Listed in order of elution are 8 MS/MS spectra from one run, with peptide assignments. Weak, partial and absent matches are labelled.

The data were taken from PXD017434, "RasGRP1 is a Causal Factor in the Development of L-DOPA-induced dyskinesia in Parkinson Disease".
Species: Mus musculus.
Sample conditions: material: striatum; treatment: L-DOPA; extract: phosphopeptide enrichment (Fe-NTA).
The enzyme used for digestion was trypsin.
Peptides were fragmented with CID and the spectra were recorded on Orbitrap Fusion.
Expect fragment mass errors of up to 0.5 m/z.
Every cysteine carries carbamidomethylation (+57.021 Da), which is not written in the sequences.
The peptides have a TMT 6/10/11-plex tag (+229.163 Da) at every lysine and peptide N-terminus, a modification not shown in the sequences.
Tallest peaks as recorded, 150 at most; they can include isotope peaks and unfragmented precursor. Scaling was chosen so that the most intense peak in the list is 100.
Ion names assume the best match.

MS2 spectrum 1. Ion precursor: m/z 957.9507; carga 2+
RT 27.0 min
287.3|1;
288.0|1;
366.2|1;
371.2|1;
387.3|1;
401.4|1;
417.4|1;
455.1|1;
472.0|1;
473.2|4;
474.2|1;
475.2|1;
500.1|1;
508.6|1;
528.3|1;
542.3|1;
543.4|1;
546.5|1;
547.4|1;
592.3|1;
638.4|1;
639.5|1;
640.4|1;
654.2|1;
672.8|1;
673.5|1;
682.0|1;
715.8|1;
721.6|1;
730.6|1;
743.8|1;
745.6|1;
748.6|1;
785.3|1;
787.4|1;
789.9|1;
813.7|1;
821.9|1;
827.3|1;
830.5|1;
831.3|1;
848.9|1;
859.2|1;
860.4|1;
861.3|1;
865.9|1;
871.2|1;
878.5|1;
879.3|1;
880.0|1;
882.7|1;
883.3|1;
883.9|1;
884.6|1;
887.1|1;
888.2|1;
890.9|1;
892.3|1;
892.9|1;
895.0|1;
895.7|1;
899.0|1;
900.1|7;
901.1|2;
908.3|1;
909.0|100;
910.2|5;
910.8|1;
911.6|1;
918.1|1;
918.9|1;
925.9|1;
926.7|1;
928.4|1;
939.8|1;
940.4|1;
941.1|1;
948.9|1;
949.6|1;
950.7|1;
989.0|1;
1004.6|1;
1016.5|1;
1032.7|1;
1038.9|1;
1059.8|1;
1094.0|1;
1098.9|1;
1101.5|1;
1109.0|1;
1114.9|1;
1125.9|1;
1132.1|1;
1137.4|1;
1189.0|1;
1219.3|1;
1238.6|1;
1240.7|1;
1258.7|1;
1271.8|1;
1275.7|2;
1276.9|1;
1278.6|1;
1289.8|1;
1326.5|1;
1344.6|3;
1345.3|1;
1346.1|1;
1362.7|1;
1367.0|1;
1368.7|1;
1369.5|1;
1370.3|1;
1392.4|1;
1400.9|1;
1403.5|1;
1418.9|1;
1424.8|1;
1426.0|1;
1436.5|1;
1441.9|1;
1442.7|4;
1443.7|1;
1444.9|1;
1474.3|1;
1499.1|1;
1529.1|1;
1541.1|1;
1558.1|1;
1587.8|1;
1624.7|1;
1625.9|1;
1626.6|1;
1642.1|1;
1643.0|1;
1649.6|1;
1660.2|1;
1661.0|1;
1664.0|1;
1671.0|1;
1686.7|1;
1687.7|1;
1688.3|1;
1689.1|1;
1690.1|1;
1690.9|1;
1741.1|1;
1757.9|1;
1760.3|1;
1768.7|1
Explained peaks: 1442.7 -> y11+, 473.2 -> b3+ +GAD, 1344.6 -> y11-H3PO4+, 909.0 -> precursor-H3PO4++, 474.2 -> b3+ isotope, 1443.7 -> y11+ isotope
Candidates:
1. GADS(ph)GGEKEEGANR: about even

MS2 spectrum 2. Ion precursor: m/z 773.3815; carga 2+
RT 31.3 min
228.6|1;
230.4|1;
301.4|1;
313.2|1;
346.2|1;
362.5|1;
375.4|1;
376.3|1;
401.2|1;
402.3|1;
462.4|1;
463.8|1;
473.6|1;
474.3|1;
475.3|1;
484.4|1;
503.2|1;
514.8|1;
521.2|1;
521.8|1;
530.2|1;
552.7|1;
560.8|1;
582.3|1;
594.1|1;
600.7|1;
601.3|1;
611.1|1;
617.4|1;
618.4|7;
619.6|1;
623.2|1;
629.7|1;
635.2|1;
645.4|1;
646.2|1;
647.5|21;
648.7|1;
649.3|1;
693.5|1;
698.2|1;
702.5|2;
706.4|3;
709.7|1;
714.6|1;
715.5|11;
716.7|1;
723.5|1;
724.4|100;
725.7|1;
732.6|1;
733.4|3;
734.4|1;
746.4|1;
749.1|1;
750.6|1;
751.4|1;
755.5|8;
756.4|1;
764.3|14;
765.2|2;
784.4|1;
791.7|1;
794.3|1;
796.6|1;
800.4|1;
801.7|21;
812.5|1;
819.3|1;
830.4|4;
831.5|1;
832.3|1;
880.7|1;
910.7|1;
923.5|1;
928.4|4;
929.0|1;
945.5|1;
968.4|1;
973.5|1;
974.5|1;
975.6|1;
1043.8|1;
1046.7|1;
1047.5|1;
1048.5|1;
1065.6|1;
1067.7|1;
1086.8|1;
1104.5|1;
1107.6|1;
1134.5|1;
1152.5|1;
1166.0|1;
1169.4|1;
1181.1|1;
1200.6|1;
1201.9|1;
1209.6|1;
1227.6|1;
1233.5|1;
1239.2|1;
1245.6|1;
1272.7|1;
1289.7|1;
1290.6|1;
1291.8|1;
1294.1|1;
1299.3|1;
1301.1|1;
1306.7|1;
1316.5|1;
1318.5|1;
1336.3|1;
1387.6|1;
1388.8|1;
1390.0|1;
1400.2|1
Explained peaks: 647.5 -> y4+, 928.4 -> y6+ +NS(ph), 618.4 -> b4+, 830.4 -> y6-H3PO4+, 715.5 -> b5-NH3+, 801.7 -> b6-H3PO4+, 724.4 -> precursor-H3PO4++, 764.3 -> precursor-H2O++, 716.7 -> b5-NH3+ isotope, 831.5 -> y6-H3PO4+ isotope
Candidates:
1. ATTDNS(ph)PSSK: almost certain
Molecular formula: C55[13C]8H107N14[15N]2O26P
Calculated mass: 1544.7489 Da
Mass error: -0.3 ppm
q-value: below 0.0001

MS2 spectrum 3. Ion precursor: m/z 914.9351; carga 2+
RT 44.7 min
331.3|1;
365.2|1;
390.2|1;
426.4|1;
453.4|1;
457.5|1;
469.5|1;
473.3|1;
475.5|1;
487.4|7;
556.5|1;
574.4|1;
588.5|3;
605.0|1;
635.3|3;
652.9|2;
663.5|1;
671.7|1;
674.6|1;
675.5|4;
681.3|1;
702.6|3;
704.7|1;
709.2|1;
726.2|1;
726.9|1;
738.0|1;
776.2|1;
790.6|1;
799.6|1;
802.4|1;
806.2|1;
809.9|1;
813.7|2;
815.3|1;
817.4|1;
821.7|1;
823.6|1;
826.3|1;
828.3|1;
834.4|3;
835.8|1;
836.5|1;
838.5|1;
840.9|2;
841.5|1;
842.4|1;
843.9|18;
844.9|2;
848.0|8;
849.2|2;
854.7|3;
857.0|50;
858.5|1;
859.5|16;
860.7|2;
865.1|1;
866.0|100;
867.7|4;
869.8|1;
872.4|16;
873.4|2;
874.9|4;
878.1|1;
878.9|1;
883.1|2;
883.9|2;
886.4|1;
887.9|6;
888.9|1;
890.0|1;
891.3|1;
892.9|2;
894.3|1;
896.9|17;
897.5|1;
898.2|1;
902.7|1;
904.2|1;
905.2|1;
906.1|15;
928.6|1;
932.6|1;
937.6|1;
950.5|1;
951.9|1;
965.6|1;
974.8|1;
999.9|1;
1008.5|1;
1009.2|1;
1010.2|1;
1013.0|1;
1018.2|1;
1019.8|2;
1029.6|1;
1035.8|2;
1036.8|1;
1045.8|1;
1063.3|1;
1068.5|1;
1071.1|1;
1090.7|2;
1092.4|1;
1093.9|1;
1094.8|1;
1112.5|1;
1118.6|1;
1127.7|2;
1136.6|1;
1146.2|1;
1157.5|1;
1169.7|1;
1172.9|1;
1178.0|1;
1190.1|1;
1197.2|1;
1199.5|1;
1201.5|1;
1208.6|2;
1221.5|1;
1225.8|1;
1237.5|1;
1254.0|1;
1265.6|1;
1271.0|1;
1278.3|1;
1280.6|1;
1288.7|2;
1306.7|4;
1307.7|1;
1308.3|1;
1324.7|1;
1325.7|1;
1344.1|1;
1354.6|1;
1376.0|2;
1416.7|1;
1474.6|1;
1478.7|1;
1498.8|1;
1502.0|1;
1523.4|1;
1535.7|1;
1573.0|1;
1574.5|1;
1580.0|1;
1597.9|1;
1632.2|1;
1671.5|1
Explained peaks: 487.4 -> y5+, 588.5 -> y6+ +T, 675.5 -> y7+ +S, 859.5 -> y9+ +PS, 1127.7 -> y11+ +TS(ph), 702.6 -> b5+, 872.4 -> b7-H3PO4+, 866.0 -> precursor-H3PO4++, 906.1 -> precursor-H2O++, 860.7 -> y9+ isotope, 873.4 -> b7-H3PO4+ isotope
Candidates:
1. TGSVQTS(ph)PSSTPGTGR: about even
2. TGSVQTSPS(ph)STPGTGR: less likely
3. TGSVQT(ph)SPSSTPGTGR: less likely
Localization is not certain.

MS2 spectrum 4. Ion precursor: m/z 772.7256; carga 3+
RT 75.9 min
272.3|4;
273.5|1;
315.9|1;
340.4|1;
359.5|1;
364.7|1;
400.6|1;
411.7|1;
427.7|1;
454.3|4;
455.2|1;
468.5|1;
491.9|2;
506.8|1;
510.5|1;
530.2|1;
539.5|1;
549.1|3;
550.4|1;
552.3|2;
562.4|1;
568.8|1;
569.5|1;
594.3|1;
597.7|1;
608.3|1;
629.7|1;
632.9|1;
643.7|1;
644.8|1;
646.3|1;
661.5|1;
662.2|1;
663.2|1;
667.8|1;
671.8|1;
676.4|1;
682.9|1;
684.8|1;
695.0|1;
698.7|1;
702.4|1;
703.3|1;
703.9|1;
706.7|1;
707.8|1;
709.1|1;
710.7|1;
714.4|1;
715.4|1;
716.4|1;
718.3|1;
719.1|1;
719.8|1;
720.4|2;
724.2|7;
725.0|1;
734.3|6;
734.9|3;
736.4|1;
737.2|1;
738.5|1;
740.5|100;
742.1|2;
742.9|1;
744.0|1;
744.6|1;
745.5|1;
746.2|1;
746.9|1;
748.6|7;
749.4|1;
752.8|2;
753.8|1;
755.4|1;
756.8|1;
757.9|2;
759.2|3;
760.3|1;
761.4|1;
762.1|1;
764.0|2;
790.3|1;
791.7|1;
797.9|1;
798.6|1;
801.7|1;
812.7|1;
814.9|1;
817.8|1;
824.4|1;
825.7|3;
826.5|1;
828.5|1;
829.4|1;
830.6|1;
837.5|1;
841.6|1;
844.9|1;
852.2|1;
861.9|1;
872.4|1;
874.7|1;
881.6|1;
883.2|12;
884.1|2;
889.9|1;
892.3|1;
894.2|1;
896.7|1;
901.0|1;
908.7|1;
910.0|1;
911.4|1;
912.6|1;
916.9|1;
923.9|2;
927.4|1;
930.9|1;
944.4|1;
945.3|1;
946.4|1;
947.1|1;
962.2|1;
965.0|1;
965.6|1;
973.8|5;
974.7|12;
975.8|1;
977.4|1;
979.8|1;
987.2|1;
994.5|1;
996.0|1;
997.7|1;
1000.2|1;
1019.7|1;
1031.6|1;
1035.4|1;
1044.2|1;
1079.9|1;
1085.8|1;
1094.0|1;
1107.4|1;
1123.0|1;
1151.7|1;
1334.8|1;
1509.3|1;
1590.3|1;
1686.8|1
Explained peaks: 272.3 -> y2+ +PR, 552.3 -> y4+ +LS(ph), 549.1 -> b5++, 883.2 -> b11++, 454.3 -> y4-H3PO4+, 759.2 -> b9-H2O++, 973.8 -> b13-H3PO4++, 740.5 -> precursor-H3PO4+++, 455.2 -> y4-H3PO4+ isotope
Candidates:
1. EHKENPELVDDLS(ph)PR: highly likely
Molecular formula: C91[13C]8H161N24[15N]2O35P
Calculated mass: 2315.1564 Da
Mass error: -0.6 ppm
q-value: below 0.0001

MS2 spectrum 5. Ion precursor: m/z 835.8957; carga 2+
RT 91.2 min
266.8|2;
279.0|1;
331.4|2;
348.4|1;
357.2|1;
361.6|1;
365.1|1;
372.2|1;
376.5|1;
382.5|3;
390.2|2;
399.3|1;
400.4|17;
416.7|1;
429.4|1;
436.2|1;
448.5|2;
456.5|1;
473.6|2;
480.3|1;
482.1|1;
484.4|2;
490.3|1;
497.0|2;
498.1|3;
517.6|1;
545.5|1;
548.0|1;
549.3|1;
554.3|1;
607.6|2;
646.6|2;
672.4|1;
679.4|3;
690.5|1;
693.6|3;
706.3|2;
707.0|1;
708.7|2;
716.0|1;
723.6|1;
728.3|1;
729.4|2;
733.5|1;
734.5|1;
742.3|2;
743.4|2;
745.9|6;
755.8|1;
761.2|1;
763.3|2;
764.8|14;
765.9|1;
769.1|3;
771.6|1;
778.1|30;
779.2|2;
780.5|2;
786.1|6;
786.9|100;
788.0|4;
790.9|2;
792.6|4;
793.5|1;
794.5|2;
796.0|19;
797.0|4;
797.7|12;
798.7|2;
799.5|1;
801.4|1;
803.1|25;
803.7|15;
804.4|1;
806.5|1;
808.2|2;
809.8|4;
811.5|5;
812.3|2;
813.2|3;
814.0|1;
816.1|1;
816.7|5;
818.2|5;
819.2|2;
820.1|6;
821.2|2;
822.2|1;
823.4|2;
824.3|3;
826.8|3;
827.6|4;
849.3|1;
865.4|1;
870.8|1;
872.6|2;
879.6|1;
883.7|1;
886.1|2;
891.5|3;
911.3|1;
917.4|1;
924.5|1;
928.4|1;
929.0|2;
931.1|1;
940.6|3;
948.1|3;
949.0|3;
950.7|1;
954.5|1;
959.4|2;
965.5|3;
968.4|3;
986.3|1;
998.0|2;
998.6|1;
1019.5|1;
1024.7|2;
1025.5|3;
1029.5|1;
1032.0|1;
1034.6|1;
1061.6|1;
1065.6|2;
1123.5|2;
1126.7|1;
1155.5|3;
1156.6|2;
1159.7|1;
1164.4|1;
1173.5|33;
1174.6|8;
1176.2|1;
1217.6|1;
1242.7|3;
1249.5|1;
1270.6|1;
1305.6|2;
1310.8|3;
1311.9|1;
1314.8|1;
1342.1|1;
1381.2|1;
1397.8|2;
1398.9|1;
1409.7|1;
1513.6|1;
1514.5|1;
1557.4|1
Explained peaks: 1173.5 -> y10+, 498.1 -> b2+ +TS(ph), 965.5 -> b6+, 1155.5 -> y10-H2O+, 1242.7 -> y11-H3PO4+, 400.4 -> b2-H3PO4+, 824.3 -> a5+, 786.9 -> precursor-H3PO4++, 1174.6 -> y10+ isotope
Candidates:
1. TS(ph)PQELSEEVSR: almost certain
Molecular formula: C63[13C]4H113N17[15N]O29P
Calculated mass: 1669.7763 Da
Mass error: +0.3 ppm
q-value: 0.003

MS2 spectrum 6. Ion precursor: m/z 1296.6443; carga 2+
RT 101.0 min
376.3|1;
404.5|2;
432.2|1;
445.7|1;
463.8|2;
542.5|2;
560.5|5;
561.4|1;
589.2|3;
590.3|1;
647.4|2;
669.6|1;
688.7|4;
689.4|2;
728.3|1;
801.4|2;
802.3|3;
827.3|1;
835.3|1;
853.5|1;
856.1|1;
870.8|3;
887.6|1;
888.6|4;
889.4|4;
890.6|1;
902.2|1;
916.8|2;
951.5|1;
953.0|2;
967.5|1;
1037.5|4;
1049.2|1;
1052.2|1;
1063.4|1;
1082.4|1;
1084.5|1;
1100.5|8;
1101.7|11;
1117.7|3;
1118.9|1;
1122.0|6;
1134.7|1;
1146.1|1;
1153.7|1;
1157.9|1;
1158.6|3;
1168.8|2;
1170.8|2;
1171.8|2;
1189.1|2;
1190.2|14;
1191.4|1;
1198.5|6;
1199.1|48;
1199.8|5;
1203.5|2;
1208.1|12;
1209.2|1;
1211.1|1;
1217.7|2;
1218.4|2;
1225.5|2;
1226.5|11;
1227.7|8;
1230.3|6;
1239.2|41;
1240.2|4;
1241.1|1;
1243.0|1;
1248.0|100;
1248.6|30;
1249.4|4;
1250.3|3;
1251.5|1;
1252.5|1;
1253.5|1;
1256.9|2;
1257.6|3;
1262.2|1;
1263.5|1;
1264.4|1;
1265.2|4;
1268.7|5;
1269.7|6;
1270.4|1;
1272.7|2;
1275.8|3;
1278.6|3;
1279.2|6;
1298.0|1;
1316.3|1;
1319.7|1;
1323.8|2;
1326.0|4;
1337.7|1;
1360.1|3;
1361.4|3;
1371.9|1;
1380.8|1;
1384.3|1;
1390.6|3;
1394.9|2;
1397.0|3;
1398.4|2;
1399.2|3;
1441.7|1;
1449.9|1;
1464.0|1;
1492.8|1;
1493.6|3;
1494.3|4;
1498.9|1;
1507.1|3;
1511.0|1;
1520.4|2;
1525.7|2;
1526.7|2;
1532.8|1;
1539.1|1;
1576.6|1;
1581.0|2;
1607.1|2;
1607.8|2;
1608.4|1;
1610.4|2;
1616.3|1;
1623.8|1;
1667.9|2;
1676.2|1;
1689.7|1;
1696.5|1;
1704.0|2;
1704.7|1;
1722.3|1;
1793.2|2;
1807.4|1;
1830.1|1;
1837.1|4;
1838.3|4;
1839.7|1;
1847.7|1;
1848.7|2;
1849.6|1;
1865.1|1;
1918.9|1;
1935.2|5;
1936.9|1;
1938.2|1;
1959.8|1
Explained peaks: 560.5 -> y3+ +PSK, 1268.7 -> y7+, 1607.8 -> y10+ +DGS(ph), 589.2 -> b3+ +TEE, 888.6 -> b6+ +VLS, 1394.9 -> y9-H3PO4+, 1226.5 -> b10-H3PO4+, 1323.8 -> b11-H3PO4+, 1935.2 -> b14-H3PO4+, 1248.0 -> precursor-H3PO4++, 590.3 -> b3+ isotope
Candidates:
1. TEEVLSPDGS(ph)PSKS(ph)PSK: about even
2. TEEVLSPDGS(ph)PS(ph)KSPSK: about even
Localization is not certain.

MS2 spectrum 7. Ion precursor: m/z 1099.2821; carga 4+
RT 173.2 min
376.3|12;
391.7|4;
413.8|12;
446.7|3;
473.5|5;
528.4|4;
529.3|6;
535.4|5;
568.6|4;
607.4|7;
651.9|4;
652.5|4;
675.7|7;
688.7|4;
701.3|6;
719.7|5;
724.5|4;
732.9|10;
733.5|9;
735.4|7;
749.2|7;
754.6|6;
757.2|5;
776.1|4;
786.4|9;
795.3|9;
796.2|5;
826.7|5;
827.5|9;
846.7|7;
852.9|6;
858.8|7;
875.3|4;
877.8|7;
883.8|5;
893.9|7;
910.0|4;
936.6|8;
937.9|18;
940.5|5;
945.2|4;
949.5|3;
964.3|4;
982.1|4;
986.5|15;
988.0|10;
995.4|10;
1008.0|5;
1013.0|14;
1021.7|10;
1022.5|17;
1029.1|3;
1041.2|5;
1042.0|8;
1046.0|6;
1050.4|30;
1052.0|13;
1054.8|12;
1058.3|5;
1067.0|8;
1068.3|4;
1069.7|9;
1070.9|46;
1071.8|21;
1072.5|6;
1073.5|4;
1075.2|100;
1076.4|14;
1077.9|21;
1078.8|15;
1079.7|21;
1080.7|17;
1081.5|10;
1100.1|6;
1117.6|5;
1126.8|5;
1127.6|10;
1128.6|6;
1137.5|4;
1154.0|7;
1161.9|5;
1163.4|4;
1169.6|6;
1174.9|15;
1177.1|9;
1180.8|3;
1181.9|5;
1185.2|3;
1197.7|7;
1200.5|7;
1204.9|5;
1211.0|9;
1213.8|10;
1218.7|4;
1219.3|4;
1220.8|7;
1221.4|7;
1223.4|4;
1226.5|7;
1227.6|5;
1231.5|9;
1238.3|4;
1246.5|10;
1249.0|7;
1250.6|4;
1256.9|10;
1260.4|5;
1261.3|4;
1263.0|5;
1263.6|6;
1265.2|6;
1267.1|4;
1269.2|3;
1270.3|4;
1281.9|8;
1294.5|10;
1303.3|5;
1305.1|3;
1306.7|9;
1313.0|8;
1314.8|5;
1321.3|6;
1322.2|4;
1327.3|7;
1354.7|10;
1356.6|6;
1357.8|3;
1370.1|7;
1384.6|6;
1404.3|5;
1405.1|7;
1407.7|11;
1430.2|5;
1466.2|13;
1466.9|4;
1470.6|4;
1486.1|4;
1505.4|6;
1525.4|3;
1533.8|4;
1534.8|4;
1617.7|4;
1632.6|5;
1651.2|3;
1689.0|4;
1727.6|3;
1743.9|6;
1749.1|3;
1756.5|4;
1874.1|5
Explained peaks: 376.3 -> y1+ +K, 607.4 -> y4+ +SSG, 795.3 -> y10++, 1127.6 -> y16++, 1177.1 -> y17++ +V, 732.9 -> b9++, 413.8 -> b4-H3PO4++, 1154.0 -> b17-H3PO4++, 1021.7 -> b5+ or b14++, 1022.5 -> b15-H3PO4++ or b22-H3PO4+++, 1070.9 -> b16-H3PO4++ or b15++, 1075.2 -> precursor-H3PO4++++
Candidates:
1. VKAS(ph)PITNDGEDEFVPS(ph)DGLDKDEYAFSSGK: more likely than not
2. VKASPIT(ph)NDGEDEFVPS(ph)DGLDKDEYAFSSGK: less likely
Localization is not certain.

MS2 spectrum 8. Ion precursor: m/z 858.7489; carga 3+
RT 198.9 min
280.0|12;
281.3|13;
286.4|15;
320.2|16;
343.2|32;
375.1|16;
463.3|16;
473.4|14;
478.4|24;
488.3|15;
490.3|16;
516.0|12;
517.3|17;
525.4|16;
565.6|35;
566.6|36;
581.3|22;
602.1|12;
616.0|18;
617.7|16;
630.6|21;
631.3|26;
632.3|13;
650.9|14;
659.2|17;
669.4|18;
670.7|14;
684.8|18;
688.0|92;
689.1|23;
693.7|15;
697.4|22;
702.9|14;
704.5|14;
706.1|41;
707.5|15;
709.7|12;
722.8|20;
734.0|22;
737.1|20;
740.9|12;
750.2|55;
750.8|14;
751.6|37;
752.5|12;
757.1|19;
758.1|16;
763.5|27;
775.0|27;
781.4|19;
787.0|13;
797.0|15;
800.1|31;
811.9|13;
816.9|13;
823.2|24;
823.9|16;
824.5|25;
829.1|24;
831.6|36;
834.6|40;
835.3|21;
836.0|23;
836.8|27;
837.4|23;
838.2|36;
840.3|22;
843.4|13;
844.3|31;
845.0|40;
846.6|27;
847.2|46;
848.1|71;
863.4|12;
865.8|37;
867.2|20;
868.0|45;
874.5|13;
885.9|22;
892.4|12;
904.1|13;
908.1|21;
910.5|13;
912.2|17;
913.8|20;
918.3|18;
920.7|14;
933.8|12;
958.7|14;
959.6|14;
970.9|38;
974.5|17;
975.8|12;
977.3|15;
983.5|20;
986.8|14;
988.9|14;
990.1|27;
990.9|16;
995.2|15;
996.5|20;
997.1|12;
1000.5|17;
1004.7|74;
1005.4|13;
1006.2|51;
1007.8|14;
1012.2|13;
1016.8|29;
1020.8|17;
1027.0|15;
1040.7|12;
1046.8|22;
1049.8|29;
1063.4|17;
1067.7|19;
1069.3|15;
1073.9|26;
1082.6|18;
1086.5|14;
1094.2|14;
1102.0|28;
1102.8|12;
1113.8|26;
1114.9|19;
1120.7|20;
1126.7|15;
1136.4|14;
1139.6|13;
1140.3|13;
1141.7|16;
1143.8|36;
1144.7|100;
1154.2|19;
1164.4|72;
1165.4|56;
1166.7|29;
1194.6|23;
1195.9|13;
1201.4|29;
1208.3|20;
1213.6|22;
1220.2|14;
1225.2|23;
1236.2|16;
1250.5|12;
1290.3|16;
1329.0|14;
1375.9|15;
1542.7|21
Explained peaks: 750.2 -> y6+, 863.4 -> y7+ +I, 706.1 -> y12++, 763.5 -> y13++ +D, 343.2 -> b1+ +L, 823.2 -> b5+, 1164.4 -> b8+ +PED, 688.0 -> b10++ +PL, 775.0 -> b12++ +SS, 1005.4 -> b16++, 1143.8 -> b18++ +NY, 847.2 -> b13-H2O++, 1165.4 -> b8+ isotope
Candidates:
1. LTS(ph)PDPEDPLSSYINANYIR: more likely than not
2. LT(ph)SPDPEDPLSSYINANYIR: less likely
Localization is not certain.